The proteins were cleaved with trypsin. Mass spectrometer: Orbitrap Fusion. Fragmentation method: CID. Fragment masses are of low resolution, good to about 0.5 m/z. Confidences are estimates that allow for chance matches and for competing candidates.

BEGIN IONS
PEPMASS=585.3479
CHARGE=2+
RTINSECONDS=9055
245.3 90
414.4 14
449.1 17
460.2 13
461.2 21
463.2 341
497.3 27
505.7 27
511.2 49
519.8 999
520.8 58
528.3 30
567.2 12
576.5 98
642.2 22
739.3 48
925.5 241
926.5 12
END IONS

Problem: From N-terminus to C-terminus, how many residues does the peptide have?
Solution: Length: 8 residues.

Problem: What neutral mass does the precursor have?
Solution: (m/z − 1.00728) × 2 = 1168.681 Da.

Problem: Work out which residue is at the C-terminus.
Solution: Leucine or isoleucine, written L/I.

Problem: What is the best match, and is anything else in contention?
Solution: [+229.1629]-ALNPNWIL (confidence 0.99)

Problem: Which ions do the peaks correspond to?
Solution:
b6 925.5
parent-H2O^2 576.5
y2 245.3
b3-NH3 511.2
y5 642.2
b6 iso1 926.5

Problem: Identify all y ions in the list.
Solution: y2 and y5.

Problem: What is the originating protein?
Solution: Long-chain primary alcohol dehydrogenase AdhA (PAPYR_3614, A0ABQ8UM26), residues 112 to 119.

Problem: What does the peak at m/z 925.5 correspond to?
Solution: Assignment for m/z 925.5: b6, i.e. the first 6 residues (ALNPNW), charge 1+.

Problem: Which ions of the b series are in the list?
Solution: b6.